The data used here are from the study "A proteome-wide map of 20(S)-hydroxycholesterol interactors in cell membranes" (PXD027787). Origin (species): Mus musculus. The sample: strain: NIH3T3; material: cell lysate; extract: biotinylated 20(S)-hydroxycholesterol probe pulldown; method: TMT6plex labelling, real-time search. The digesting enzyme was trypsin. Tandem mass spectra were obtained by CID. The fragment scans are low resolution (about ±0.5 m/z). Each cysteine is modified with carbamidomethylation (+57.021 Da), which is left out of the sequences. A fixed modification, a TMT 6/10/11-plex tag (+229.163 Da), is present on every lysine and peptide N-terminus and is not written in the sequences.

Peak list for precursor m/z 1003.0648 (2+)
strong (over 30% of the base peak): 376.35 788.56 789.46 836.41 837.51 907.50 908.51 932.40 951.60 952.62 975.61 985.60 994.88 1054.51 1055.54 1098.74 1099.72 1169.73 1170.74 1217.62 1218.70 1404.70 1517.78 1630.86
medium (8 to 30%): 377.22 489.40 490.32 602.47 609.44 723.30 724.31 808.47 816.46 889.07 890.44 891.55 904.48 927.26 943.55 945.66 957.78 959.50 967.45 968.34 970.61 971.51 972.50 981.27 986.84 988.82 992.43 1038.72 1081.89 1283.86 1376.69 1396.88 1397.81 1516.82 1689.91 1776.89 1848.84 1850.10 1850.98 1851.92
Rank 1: SYENLAFYWILK [confident]
PTMs: only the fixed ones
Molecular formula: C93[13C]8H147N17[15N]2O23
Precursor error: +1.2 ppm
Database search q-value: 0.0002
From protein: Retinoid-inducible serine carboxypeptidase (Scpep1, Q920A5)
Position in protein: 417-428
Organism: Mus musculus
Matched peaks: 376.35 (y1); 377.22 (y1 isotope); 489.40 (y2); 490.32 (y2 isotope); 602.47 (y3); 609.44 (b3); 723.30 (b4); 788.56 (y4); 808.47 (a5); 836.41 (b5); 890.44 (b6-NH3); 891.55 (b6-NH3 isotope); 907.50 (b6); 908.51 (b6 isotope); 951.60 (y5); 1054.51 (b7); 1098.74 (y6); 1169.73 (y7); 1217.62 (b8); 1396.88 (y9); 1516.82 (b10)